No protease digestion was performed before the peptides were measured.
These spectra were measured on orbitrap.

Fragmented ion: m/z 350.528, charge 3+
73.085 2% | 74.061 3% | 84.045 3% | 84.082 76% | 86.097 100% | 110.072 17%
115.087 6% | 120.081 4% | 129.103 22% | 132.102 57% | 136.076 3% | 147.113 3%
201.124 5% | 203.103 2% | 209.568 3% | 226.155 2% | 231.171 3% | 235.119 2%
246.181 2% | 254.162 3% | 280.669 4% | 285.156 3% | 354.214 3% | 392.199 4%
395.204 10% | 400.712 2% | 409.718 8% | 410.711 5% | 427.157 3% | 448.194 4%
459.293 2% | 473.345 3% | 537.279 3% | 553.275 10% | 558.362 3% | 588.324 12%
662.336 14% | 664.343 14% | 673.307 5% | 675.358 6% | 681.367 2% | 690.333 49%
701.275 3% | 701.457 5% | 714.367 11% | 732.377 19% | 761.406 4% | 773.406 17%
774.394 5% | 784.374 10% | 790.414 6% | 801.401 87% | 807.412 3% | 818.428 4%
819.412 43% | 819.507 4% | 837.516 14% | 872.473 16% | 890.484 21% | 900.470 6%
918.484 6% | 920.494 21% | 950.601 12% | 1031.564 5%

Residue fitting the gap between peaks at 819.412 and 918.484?
The match is valine (V): gap 99.072, residue mass 99.068.

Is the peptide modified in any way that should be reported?
No, there is none to report.

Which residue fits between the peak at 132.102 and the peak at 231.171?
The observed gap, 99.069, agrees with the residue mass of valine (V), 99.068.

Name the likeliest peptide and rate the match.
KPQPHSGSVL (99%)

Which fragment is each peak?
- 84.045: Q-NH3 immonium
- 84.082: K-NH3 immonium
- 86.097: L/I immonium
- 110.072: H immonium
- 132.102: y1
- 226.155: b2
- 231.171: y2
- 235.119: int PH
- 354.214: b3
- 588.324: b5
- 675.358: b6
- 714.367: b7-H2O
- 732.377: b7
- 801.401: b8-H2O
- 819.412: b8
- 890.484: a9
- 900.470: b9-H2O
- 918.484: b9

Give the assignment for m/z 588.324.
The peak at m/z 588.324 comes from b5, that is, the first 5 residues (KPQPH), charge 1+.

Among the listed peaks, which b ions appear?
b2, b3, b5, b6, b7, b8 and b9.

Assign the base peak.
Assignment for m/z 86.097: L/I immonium, i.e. the immonium ion of leucine or isoleucine.